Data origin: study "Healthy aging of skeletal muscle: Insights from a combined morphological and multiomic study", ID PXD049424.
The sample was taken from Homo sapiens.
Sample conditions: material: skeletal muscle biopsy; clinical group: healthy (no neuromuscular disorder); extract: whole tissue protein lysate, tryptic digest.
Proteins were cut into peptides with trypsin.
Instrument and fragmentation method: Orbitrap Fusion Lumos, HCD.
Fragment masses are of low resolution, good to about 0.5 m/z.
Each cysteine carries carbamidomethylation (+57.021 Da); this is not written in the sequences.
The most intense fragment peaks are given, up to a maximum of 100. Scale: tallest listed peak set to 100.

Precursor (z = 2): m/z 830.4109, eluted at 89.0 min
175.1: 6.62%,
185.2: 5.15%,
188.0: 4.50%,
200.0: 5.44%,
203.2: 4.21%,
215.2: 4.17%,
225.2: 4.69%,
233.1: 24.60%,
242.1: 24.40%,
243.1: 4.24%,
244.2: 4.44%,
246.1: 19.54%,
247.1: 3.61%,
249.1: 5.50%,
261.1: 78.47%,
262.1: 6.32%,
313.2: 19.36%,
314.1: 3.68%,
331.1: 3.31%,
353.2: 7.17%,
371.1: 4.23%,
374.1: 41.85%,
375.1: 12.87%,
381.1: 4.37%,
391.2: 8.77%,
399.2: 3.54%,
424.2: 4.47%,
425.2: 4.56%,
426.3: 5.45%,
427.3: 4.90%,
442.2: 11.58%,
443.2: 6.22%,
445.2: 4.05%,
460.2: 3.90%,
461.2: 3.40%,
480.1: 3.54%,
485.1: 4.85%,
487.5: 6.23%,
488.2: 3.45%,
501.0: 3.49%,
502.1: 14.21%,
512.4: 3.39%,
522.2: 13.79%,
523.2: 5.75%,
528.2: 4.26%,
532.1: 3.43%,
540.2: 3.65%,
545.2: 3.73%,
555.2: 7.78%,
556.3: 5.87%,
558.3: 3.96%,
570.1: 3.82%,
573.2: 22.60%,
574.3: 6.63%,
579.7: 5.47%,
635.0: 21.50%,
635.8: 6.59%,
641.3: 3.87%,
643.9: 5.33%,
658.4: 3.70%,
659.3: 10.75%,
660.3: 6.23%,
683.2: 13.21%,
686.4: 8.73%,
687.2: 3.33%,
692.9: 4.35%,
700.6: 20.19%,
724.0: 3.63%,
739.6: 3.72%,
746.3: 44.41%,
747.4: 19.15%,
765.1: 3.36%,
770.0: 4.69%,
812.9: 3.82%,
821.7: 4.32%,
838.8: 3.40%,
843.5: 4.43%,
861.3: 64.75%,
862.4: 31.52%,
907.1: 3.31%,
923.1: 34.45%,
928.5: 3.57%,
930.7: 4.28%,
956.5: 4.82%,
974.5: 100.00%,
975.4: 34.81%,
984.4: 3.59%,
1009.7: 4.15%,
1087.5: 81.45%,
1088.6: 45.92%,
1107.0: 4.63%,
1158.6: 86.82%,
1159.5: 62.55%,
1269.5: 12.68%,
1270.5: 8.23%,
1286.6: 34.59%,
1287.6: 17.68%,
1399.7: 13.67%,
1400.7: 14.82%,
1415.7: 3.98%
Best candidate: MELQALIDSHFEAR, 0.99
Mods: none
Chemical formula: C72H114N20O23S
Calculated monoisotopic mass: 1658.8086 Da
Precursor mass error: -0.8 ppm
Intensity explained: 73%
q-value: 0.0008
Source protein: Troponin T, fast skeletal muscle (TNNT3, P45378)
Annotated peaks: 175.1 y1; 233.1 a2; 246.1 y2; 261.1 b2; 374.1 b3; 375.1 y3; 485.1 b4-NH3; 502.1 b4; 522.2 y4; 523.2 y4 isotope; 545.2 a5; 555.2 b5-H2O; 573.2 b5; 574.3 b5 isotope; 641.3 y5-H2O; 658.4 a6; 659.3 y5; 686.4 b6; 687.2 b6 isotope; 700.6 y12++; 746.3 y6; 747.4 y6 isotope; 861.3 y7; 862.4 y7 isotope; 956.5 y8-H2O; 974.5 y8; 975.4 y8 isotope; 984.4 b9-NH3; 1087.5 y9; 1088.6 y9 isotope; 1158.6 y10; 1159.5 y10 isotope; 1269.5 y11-NH3; 1270.5 y11-NH3 isotope; 1286.6 y11; 1287.6 y11 isotope; 1399.7 y12; 1400.7 y12 isotope